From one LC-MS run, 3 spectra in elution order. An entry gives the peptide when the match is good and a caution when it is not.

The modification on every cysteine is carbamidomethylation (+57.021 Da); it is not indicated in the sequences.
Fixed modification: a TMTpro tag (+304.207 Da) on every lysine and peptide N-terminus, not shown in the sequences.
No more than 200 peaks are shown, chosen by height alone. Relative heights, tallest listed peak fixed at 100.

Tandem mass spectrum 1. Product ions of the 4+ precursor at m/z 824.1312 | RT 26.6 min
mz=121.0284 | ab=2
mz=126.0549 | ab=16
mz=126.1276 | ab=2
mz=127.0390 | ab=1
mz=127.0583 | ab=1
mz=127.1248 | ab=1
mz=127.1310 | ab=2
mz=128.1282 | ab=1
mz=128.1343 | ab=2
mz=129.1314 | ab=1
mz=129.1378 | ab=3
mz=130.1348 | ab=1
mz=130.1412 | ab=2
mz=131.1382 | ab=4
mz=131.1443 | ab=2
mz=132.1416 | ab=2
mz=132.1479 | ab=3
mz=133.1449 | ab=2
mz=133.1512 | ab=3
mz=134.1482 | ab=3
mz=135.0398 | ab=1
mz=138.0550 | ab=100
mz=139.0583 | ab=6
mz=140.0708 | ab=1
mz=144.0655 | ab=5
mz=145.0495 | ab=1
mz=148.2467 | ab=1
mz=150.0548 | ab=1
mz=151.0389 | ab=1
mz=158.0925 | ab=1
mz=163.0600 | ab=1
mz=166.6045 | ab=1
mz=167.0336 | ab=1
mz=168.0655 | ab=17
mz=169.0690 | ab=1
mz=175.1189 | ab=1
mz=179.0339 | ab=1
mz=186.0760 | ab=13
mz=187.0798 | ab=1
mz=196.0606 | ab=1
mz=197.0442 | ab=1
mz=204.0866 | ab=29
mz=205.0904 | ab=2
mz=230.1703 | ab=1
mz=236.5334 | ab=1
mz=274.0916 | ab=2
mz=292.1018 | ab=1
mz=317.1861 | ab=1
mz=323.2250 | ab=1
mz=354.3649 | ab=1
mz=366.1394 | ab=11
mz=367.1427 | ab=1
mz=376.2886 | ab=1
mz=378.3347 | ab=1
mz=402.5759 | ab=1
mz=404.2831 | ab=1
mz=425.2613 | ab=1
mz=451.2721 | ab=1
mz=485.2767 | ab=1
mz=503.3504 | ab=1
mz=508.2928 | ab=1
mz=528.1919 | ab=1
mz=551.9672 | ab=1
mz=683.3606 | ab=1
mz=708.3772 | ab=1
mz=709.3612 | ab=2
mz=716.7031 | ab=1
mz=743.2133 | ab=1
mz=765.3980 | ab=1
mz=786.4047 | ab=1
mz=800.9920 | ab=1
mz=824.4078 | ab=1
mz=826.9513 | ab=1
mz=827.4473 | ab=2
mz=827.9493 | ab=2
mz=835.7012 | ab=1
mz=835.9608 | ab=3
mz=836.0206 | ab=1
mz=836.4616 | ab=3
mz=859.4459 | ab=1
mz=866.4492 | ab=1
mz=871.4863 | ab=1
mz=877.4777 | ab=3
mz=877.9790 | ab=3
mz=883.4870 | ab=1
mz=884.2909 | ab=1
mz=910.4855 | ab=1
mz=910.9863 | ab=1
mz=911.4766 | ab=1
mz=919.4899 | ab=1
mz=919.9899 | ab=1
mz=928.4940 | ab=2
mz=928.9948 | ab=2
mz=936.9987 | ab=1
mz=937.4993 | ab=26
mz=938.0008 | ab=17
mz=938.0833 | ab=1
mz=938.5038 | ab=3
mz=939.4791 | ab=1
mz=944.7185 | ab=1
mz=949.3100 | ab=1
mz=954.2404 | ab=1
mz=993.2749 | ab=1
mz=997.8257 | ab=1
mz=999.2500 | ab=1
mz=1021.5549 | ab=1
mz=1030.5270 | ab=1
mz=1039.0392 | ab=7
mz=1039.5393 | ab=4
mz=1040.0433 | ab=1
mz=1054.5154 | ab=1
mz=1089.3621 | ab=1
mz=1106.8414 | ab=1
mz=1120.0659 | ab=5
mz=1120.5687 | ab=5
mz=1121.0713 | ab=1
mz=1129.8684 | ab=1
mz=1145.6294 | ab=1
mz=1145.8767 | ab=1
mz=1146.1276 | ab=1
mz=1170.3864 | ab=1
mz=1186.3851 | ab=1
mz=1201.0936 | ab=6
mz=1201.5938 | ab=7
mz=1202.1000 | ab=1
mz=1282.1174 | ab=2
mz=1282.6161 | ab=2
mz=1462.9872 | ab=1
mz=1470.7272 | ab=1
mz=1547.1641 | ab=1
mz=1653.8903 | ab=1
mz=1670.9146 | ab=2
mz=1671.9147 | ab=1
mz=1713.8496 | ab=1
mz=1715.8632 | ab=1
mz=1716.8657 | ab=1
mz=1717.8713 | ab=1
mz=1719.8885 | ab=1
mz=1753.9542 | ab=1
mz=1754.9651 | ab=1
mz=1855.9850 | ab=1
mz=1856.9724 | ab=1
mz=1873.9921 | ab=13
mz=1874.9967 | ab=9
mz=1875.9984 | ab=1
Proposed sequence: not identified

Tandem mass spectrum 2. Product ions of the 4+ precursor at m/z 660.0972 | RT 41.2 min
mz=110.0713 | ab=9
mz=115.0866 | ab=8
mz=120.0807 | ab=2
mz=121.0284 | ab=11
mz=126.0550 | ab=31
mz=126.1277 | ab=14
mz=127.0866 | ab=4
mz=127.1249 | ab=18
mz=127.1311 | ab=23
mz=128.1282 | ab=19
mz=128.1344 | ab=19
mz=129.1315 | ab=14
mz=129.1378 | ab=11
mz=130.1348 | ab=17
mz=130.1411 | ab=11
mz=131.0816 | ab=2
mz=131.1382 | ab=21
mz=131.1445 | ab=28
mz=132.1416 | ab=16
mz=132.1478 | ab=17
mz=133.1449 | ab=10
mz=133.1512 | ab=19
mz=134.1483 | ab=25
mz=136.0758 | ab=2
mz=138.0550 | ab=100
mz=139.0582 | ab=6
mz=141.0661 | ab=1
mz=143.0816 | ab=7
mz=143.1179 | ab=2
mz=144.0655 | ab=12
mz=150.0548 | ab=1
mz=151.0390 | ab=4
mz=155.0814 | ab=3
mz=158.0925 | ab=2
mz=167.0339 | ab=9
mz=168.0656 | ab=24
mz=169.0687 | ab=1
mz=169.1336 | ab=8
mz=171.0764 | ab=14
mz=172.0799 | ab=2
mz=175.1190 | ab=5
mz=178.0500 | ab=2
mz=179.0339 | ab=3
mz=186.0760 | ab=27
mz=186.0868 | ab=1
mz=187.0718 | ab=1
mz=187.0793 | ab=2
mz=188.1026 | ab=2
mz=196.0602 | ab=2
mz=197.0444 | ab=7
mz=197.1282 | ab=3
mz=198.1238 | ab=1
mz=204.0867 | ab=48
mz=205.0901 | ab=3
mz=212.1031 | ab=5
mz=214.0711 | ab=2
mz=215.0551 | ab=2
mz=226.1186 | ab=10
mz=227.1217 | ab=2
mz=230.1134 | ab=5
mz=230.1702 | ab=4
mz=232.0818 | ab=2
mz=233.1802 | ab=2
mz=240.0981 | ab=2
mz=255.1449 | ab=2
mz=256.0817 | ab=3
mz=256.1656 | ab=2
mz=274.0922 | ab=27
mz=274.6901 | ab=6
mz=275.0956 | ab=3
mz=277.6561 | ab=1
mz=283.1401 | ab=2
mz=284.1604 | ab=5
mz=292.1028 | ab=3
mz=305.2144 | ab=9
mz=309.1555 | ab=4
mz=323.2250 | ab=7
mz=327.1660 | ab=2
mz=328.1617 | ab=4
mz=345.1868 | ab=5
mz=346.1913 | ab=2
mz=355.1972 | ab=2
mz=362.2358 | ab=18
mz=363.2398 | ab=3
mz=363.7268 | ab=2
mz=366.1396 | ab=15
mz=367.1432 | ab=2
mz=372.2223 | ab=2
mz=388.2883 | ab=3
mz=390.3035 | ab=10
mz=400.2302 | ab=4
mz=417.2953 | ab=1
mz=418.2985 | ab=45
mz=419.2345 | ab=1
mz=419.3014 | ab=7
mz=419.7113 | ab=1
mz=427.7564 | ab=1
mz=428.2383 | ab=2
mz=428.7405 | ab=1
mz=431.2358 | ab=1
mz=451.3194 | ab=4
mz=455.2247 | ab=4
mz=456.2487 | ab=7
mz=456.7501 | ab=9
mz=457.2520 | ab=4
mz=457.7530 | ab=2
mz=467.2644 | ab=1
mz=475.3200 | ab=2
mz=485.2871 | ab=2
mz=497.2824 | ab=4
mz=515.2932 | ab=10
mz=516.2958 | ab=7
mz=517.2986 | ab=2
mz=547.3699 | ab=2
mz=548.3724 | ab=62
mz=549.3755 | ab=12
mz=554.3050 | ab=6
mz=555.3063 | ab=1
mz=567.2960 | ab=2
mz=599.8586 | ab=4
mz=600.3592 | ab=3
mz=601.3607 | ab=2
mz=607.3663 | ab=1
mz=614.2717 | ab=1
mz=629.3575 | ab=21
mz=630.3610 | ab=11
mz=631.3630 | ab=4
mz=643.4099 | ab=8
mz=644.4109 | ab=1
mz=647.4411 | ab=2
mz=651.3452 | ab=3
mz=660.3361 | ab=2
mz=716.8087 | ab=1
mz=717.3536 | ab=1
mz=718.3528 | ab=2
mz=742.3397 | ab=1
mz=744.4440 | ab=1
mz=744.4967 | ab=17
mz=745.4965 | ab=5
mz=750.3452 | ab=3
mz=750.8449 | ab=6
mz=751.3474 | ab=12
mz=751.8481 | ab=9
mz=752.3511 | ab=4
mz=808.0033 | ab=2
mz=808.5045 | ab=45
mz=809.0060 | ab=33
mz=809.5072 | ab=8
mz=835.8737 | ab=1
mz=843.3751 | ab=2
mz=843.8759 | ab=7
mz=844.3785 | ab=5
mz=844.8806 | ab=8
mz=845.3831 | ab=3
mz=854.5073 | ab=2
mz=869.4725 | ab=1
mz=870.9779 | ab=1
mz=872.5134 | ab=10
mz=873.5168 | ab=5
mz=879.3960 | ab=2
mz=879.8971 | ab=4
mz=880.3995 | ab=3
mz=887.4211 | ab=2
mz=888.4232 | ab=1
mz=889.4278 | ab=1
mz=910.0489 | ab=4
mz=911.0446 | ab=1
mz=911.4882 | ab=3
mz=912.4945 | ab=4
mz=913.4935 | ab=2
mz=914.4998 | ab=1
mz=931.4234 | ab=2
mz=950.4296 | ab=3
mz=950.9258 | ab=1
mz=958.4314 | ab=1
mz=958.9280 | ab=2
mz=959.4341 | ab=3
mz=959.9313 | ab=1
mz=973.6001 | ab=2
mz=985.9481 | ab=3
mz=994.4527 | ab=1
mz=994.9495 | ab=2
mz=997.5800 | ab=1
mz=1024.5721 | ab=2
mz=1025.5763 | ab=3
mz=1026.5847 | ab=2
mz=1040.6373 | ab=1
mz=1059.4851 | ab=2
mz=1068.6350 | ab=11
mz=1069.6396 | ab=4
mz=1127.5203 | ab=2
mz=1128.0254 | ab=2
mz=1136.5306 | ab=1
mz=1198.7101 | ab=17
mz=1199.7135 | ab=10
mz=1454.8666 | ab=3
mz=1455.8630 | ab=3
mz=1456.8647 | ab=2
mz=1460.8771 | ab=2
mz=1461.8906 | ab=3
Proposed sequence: IPQT[+1021.3598]QPVPK (prob. 0.90)
Modifications: O-linked sugar of composition HexNAc2Hex2NeuAc1 on T4
Monoisotopic mass: 2636.3552 Da
Intensity explained: 66%
Backbone bonds with an ion: 6 of 8
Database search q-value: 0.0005
Order not fixed by the main ion series: P2-Q3, T4-Q5
Peak labels: reporter (126.1277), reporter (127.1249), reporter (127.1311), reporter (128.1282), reporter (128.1344), reporter (129.1315), reporter (129.1378), reporter (130.1348), reporter (130.1411), reporter (131.1382), reporter (131.1445), reporter (132.1416), reporter (132.1478), reporter (133.1449), reporter (133.1512), reporter (134.1483), oxonium HexNAc fragment (138.0550), oxonium HexNAc fragment iso1 (139.0582), oxonium HexNAc fragment (144.0655), oxonium HexNAc-2H2O (168.0656), oxonium HexNAc-2H2O iso1 (169.0687), int(PV-CO) (169.1336), oxonium HexNAc-H2O (186.0760), oxonium HexNAc-H2O iso1 (187.0793), int(PV) (197.1282), int(PQ-CO) (198.1238), oxonium HexNAc (204.0867), oxonium HexNAc iso1 (205.0901), int(QT-H2O) (212.1031), int(PQ) (226.1186), int(PQ) iso1 (227.1217), int(QT) (230.1134), oxonium NeuAc-H2O (274.0922), y2 2+ (274.6901), oxonium NeuAc-H2O iso1 (275.0956), oxonium NeuAc (292.1028), cleaved tag (305.2144), int(PQT-H2O) (309.1555), int(PQT) (327.1660), oxonium HexHexNAc (366.1396), oxonium HexHexNAc iso1 (367.1432), a1 (390.3035), b1 (418.2985), b1 iso1 (419.3014), y1 (451.3194), int(PQTQ) (455.2247), y2 (548.3724), y2 iso1 (549.3755), y8 2+ (599.8586), y8 2+ iso1 (600.3592), b3 (643.4099), b3 iso1 (644.4109), y3 (647.4411), int(PQTQPV) (651.3452), y4 (744.4967), y4 iso1 (745.4965), Y0 2+ (808.5045), Y0 2+ iso1 (809.0060), Y0 2+ iso2 (809.5072), b5-H2O (854.5073), b5 (872.5134), b5 iso1 (873.5168), Y1 2+ (910.0489), y6 (973.6001), a7 (1040.6373), b7 (1068.6350), b7 iso1 (1069.6396), y8 (1198.7101), y8 iso1 (1199.7135)

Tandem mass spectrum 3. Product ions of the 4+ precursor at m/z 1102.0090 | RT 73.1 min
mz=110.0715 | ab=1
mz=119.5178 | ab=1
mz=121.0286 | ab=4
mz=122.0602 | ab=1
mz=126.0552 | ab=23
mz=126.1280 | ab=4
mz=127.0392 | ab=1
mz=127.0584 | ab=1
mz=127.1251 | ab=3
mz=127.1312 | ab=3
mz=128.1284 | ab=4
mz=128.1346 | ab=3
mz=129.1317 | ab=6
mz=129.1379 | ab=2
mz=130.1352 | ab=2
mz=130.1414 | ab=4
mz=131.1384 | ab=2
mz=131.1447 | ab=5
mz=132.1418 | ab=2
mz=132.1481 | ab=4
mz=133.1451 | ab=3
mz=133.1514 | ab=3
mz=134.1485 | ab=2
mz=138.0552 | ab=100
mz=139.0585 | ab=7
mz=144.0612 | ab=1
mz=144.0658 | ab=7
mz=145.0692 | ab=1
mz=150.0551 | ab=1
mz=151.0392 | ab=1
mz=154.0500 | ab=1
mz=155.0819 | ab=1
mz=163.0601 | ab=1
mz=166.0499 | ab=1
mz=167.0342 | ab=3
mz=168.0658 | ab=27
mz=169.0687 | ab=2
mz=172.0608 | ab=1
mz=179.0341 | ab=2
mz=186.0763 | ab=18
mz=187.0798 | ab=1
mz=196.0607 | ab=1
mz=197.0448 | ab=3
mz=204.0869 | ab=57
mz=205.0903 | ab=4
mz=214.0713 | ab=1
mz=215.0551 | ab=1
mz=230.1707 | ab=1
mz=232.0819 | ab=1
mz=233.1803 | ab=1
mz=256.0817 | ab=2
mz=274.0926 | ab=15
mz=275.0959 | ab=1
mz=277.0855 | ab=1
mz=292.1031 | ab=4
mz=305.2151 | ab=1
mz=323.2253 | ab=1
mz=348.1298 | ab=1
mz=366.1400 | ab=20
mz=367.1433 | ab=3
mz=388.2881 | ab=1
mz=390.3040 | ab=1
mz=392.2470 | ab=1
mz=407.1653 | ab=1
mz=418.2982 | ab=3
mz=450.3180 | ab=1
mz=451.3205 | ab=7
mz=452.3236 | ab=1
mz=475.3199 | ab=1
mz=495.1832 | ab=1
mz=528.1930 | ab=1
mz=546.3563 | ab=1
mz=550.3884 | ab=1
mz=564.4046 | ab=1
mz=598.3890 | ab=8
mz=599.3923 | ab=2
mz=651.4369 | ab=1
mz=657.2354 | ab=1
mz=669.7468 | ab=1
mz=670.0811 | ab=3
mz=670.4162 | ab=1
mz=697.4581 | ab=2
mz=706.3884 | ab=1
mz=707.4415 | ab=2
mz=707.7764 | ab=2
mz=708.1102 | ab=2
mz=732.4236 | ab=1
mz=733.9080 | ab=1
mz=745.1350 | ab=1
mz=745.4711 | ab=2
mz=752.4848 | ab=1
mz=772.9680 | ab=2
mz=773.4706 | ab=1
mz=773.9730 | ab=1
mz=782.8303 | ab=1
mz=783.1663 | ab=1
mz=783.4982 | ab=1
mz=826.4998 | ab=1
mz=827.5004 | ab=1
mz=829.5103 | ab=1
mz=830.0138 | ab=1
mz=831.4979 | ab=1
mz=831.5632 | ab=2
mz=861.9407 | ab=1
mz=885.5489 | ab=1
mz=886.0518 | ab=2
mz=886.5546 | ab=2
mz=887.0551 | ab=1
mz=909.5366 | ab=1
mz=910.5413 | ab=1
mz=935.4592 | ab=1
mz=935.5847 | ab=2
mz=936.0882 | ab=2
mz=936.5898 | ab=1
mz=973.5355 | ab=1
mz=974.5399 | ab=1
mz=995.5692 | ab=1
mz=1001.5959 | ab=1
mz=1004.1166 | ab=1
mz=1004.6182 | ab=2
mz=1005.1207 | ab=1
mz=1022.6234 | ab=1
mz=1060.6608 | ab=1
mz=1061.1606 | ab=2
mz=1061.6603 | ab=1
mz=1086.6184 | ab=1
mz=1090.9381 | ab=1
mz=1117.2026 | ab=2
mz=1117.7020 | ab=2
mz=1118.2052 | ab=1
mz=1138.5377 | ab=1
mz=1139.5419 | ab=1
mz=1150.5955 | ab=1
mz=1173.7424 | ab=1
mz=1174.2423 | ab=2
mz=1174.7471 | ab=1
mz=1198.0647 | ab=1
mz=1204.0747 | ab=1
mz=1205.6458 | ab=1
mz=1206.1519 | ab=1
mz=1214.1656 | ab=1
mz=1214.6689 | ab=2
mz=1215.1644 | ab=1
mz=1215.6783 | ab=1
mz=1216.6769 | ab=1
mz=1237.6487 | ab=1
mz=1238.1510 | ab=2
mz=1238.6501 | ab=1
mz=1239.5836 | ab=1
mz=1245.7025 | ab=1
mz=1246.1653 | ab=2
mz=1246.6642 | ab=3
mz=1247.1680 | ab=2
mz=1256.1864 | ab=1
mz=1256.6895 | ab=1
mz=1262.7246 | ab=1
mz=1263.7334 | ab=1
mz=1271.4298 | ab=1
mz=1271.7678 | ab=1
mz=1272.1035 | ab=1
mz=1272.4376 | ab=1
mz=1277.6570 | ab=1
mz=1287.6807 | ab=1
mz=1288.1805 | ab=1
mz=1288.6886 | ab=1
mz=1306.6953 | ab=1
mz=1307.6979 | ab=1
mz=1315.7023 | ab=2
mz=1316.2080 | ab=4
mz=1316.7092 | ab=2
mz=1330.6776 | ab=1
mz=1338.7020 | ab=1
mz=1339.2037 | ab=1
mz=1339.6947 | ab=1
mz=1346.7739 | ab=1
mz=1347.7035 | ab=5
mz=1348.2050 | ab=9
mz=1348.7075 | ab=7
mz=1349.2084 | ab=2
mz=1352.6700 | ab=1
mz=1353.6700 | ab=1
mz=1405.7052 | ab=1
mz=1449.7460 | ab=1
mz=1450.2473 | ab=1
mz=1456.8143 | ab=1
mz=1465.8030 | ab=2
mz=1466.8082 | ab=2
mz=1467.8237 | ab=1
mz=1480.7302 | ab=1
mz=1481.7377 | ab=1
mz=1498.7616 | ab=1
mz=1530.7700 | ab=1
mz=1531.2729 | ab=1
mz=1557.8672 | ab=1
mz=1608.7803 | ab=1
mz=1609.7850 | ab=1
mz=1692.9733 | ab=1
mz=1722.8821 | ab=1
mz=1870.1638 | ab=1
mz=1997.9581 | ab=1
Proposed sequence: LGACN[+1913.6770]DTLQQLM[+15.9949]EVFK (prob. 0.90)
Modifications: an N-glycan of composition HexNAc4Hex5NeuAc1 on N5 and oxidation on M12
Monoisotopic mass: 4403.9878 Da
Intensity explained: 69%
Backbone bonds with an ion: 7 of 15
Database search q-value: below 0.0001
Order not fixed by the main ion series: G2-Q9, Q10-L11
Peak labels: reporter (126.1280), reporter (127.1251), reporter (127.1312), reporter (128.1284), reporter (128.1346), reporter (129.1317), reporter (129.1379), reporter (130.1352), reporter (130.1414), reporter (131.1384), reporter (131.1447), reporter (132.1418), reporter (132.1481), reporter (133.1451), reporter (133.1514), reporter (134.1485), oxonium HexNAc fragment (138.0552), oxonium HexNAc fragment iso1 (139.0585), oxonium HexNAc fragment (144.0658), oxonium HexNAc fragment iso1 (145.0692), oxonium HexNAc-2H2O (168.0658), oxonium HexNAc-2H2O iso1 (169.0687), oxonium HexNAc-H2O (186.0763), oxonium HexNAc-H2O iso1 (187.0798), oxonium HexNAc (204.0869), oxonium HexNAc iso1 (205.0903), oxonium NeuAc-H2O (274.0926), oxonium NeuAc-H2O iso1 (275.0959), int(M[+15.9949]E) (277.0855), oxonium NeuAc (292.1031), cleaved tag (305.2151), oxonium HexHexNAc (366.1400), oxonium HexHexNAc iso1 (367.1433), b1 (418.2982), y1 (451.3205), y1 iso1 (452.3236), y2 (598.3890), y2 iso1 (599.3923), y3 (697.4581), y4 (826.4998), y4 iso1 (827.5004), y5-CH4SO (909.5366), y5-CH4SO iso1 (910.5413), y5 (973.5355), y5 iso1 (974.5399), y6-CH4SO (1022.6234), y7 (1214.6689), y7 iso1 (1215.6783), y7 iso2 (1216.6769), Y0 2+ (1246.1653), Y0 2+ iso1 (1246.6642), Y0 2+ iso2 (1247.1680), Y1 2+ (1347.7035), Y1 2+ iso1 (1348.2050), Y1 2+ iso2 (1348.7075), Y1 2+ iso3 (1349.2084)

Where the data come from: Sample organism: Homo sapiens. Cleavage enzyme: trypsin. Spectra from Orbitrap Ascend, fragmentation method HCD.